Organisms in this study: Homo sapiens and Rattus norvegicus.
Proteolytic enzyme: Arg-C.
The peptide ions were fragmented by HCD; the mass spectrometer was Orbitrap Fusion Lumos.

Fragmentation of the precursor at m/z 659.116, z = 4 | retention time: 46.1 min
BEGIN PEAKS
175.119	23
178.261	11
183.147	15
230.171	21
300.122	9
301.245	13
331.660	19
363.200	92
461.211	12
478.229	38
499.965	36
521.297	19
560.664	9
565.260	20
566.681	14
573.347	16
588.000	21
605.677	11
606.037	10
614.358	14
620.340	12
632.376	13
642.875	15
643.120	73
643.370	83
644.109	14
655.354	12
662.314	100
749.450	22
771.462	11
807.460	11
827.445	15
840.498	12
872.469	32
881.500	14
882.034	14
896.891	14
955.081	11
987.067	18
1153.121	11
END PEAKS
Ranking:
1) [TMT6plex]-SGM[Oxidation]K[TMT6plex]IGRIEDVTPIPSDSTR: good
PTMs: a TMT 6/10/11-plex tag on the N-terminus, oxidation on M3 and a TMT 6/10/11-plex tag on K4
Matched intensity: 57%
Cleavages seen: 7 of 19
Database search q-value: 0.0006
Measured neutral mass: 2632.435 Da
Residues the ladder does not order: S1-D10, V11-T12, P13-I14, S18-T19
Assigned peaks: y6 662.314 | y3 363.200 | precursor-CH4SO++++ 13C 643.370 | precursor-CH4SO++++ 643.120 | y4 478.229 | y1 175.119 | cleaved tag 230.171 | b12+++ 588.000 | y5 565.260 | b10+++ 521.297 | y6++ 331.660 | b12++ 881.500 | int(PSD) 300.122